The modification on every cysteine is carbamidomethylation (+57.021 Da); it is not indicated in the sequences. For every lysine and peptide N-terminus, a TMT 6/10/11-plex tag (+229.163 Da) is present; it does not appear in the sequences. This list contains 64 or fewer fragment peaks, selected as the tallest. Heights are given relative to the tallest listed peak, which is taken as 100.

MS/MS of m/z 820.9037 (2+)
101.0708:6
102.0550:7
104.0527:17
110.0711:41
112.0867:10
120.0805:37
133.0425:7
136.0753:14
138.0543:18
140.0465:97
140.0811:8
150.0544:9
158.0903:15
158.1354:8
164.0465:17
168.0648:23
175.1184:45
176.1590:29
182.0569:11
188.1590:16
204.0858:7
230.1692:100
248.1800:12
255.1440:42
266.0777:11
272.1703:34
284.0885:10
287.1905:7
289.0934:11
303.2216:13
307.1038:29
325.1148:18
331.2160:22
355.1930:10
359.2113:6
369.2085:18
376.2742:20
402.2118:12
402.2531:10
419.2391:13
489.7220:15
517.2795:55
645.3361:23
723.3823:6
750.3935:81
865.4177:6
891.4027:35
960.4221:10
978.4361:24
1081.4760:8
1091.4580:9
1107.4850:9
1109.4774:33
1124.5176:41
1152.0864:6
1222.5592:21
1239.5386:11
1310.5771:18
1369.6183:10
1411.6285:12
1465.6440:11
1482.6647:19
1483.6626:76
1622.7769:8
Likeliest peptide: TADQMDSMIFPR - very high
Modified residues: only the fixed ones
Elemental formula: C67[13C]4H114N17[15N]O22S2
Monoisotopic mass: 1639.7901 Da
Error: +1.7 ppm
Bond coverage: 11 of 11
Source protein: beta-N-acetylhexosaminidase (NEMVEDRAFT_v1g241973, A7S0E8)
Stretches of unproven order: none
Fragment ions: cleaved tag = 230.1692; y6 = 750.3935; b3 = 517.2795; y1 = 175.1184; y2-17 = 255.1440; y9 = 1124.5176; Imm-F = 120.0805; b6 = 891.4027; y2 = 272.1703; b8 = 1109.4774; b7 = 978.4361; b4 = 645.3361; b1 = 331.2160; b9 = 1222.5592; y11 = 1310.5771; Imm-M = 104.0527; y1-17 = 158.0903; y3 = 419.2391; a1 = 303.2216; y3-17 = 402.2118; y10 = 1239.5386; b7-18 = 960.4221; b2 = 402.2531; Imm-R-17 = 112.0867; b10 = 1369.6183; b8-18 = 1091.4580; y9-17 = 1107.4850; a8 = 1081.4760; Imm-Q = 101.0708; y7 = 865.4177

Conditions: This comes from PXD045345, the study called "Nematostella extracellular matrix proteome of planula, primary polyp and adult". The biological source of the sample is Nematostella vectensis. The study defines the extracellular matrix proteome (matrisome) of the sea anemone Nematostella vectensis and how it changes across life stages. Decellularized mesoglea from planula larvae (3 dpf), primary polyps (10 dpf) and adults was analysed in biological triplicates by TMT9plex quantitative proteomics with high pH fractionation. Experimental condition: material: decellularized mesoglea (extracellular matrix). Enzyme: trypsin. Acquired on Q Exactive.